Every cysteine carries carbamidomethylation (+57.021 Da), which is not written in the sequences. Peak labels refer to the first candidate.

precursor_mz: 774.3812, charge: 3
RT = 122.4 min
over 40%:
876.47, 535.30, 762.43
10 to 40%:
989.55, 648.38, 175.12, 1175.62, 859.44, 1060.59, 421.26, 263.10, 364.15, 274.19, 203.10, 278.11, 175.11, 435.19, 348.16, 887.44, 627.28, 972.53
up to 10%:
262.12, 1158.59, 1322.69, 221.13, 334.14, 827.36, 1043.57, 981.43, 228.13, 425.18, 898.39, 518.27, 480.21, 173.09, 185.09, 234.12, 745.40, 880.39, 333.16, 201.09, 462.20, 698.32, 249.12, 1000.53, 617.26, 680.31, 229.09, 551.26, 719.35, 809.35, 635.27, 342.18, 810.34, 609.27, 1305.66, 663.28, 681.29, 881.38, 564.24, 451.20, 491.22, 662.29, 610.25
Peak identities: y1 (175.12), y2 (274.19), y3 (421.26), y4 (535.30), y5 (648.38), y6 (762.43), y7 (876.47), y8 (989.55), y9 (1060.59), y10 (1175.62), y11 (1322.69), b2 (203.10), b4 (480.21), b5 (627.28), b6 (698.32), b7 (827.36), b8 (898.39), y4-NH3 (518.27), y6-NH3 (745.40), y7-NH3 (859.44), y8-NH3 (972.53), y9-NH3 (1043.57), y10-NH3 (1158.59), y11-NH3 (1305.66), b2-H2O (185.09), b3-H2O (348.16), b4-H2O (462.20), b5-H2O (609.27), b5-NH3 (610.25), b6-H2O (680.31), b6-NH3 (681.29), b7-H2O (809.35), b7-NH3 (810.34), b8-H2O (880.39), b8-NH3 (881.38), b9-H2O (981.43), a2 (175.11), internal AT (173.09), internal AE (201.09), internal TF-CO (221.13), internal LN (228.13), internal NN (229.09), internal NF-CO (234.12), internal TF (249.12), internal NF (262.12), internal FD (263.10), internal YN (278.11), internal NFA (333.16), internal FDA (334.14), internal LNN (342.18), internal TFD (364.15), internal YNF (425.18), internal ATFD (435.19)
Top hit: TTYNFAEATFDALNNLNFVR (prob. 99%)
Modifications: none
Molecular formula: C105H153N27O33
Theoretical neutral mass: 2320.1124 Da
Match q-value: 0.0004

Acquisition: The origin of the sample is Methanococcus maripaludis. Digestion enzyme: trypsin. Fragmentation was carried out by HCD, with Q Exactive as the instrument.